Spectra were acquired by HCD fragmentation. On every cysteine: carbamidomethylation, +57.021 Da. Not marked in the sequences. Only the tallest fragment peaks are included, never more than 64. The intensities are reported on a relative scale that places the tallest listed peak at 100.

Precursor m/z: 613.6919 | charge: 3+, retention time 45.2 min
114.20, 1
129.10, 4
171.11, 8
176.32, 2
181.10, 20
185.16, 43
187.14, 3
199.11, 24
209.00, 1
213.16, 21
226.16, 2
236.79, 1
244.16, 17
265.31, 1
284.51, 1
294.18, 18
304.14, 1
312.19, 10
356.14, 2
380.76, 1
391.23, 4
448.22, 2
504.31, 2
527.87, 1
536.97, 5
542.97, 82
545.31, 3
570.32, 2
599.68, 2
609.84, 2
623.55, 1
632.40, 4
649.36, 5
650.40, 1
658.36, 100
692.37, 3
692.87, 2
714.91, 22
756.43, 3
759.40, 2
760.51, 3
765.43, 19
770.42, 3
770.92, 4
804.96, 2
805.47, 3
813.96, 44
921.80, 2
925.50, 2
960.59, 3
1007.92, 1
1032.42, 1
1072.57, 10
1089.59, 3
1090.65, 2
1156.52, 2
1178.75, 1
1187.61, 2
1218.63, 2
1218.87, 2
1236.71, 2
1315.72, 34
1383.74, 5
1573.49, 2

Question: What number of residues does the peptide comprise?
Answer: A total of 16 residues.

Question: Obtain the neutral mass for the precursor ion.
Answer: The expression (m/z − 1.00728) × 3 evaluates to 1838.054 Da.

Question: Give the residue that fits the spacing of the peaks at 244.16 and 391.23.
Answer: The residue mass of phenylalanine (F) is 147.07, which matches the gap of 147.07.

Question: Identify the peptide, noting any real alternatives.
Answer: VLPTIPEEEAKKLFPK, firm

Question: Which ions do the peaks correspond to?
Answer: y11^2 = 658.36, y14^3 = 542.97, y14^2 = 813.96, a2 = 185.16, y11 = 1315.72, internal-PT = 199.11, y12^2 = 714.91, b2 = 213.16, internal-PT-H2O = 181.10, y13^2 = 765.43, internal-LPT-H2O = 294.18, y2 = 244.16, internal-LPT = 312.19, internal-PT-CO = 171.11, y11-H2O^2 = 649.36, y3 = 391.23, y1-H2O = 129.10, y13-H2O^2 = 756.43, y9^2 = 545.31, y6 = 760.51, y8 = 960.59, y2-H2O = 226.16, y10^2 = 609.84, internal-PEE = 356.14, y4 = 504.31, y6^2 = 380.76